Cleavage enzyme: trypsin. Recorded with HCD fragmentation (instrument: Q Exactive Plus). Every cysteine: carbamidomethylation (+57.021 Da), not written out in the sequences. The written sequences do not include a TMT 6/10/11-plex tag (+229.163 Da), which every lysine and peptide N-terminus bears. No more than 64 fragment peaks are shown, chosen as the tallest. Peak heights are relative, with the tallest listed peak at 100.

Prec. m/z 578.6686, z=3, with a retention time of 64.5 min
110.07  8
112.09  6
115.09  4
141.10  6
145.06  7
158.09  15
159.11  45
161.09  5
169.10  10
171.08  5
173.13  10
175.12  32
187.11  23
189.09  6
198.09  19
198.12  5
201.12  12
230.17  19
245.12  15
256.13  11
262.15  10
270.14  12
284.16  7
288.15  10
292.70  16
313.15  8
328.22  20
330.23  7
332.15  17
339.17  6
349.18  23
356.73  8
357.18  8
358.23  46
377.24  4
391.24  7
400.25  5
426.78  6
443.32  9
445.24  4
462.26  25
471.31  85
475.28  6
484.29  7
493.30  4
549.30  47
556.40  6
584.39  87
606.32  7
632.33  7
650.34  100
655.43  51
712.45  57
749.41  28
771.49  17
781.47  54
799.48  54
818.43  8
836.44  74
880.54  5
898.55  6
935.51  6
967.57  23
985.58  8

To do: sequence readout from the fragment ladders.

Converting the precursor at m/z 578.6686 (3+) to neutral mass gives 1732.984 Da.

Reading the y ions from the C-terminus, with water plus a proton (19.018) as the start:
y1 175.12: +156.10 = R
y2 262.15: +87.03 = S
y3 349.18: +87.03 = S
y4 462.26: +113.08 = L/I
y5 549.30: +87.04 = S
y6 650.34: +101.04 = T
y7 749.41: +99.07 = V
y8 836.44: +87.03 = S
y9 935.51: +99.07 = V
Between the last y ion and the whole peptide (MH+): 798.48 = residues left unassigned

b-ion series, N-terminus onward, starting at 1.007 (a proton):
b1 358.23: +357.22 = Q with the terminal +229.16
b2 471.31: +113.08 = L/I
b3 584.39: +113.08 = L/I
b4 655.43: +71.04 = A
b5 712.45: +57.02 = G
b6 799.48: +87.03 = S
b7 898.55: +99.07 = V
b8 985.58: +87.03 = S

The peptide QLLAGSVSVTSLSSR is the match, with a theoretical mass of 1732.989 Da. The masses do not tell L from I, so that choice is not read from the ladders.

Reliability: confident
Annotated peaks: 175.12 -> y1; 262.15 -> y2; 349.18 -> y3; 462.26 -> y4; 549.30 -> y5; 650.34 -> y6; 749.41 -> y7; 836.44 -> y8; 935.51 -> y9; 358.23 -> b1; 471.31 -> b2; 584.39 -> b3; 655.43 -> b4; 712.45 -> b5; 799.48 -> b6; 898.55 -> b7; 985.58 -> b8; 158.09 -> y1-17; 245.12 -> y2-17; 332.15 -> y3-17; 445.24 -> y4-17; 632.33 -> y6-18; 818.43 -> y8-18; 781.47 -> b6-18; 880.54 -> b7-18; 967.57 -> b8-18; 330.23 -> a1; 443.32 -> a2; 556.40 -> a3; 771.49 -> a6; 145.06 -> int GS; 159.11 -> int SV-28; 161.09 -> int TS-28; 169.10 -> int SV-18; 171.08 -> int TS-18; 173.13 -> int VT-28; 187.11 -> int SV; 189.09 -> int TS; 201.12 -> int VT; 270.14 -> int SVT-18; 288.15 -> int SVT; 112.09 -> imm R-17; 230.17 -> tag ion